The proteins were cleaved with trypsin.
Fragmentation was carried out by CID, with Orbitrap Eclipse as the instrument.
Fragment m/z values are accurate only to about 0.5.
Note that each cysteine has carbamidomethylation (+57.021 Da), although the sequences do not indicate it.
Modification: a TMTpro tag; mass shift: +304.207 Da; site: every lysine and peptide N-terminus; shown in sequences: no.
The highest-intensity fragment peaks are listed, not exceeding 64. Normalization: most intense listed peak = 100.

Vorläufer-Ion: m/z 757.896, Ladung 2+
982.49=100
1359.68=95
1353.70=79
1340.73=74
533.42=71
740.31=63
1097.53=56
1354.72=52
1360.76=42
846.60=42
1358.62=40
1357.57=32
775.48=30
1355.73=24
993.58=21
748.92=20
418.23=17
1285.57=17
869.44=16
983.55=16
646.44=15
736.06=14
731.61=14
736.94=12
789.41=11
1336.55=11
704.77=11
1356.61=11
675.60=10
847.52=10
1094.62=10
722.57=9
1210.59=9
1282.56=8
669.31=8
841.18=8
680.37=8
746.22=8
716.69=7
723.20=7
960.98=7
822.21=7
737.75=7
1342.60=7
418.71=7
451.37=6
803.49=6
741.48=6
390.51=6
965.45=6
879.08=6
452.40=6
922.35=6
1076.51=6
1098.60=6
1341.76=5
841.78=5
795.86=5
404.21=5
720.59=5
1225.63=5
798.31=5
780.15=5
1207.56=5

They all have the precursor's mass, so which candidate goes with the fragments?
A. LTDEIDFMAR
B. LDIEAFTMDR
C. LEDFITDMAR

Pick B, LDIEAFTMDR. b and y ions matched in the spectrum: 3 for A, 14 for B and 4 for C.

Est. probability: 0.99
Ion assignments:
y5 669.31
y6 740.31
y7 869.44
y8 982.49
y9 1097.53
b1 418.23
b2 533.42
b3 646.44
b4 775.48
b5 846.60
b6 993.58
b7 1094.62
b8 1225.63
b9 1340.73
y3-NH3 404.21
y8-NH3 965.45
p-H2O^2+ 748.92
y6 isotope 741.48
b5 isotope 847.52
y8 isotope 983.55
y9 isotope 1098.60
b9 isotope 1341.76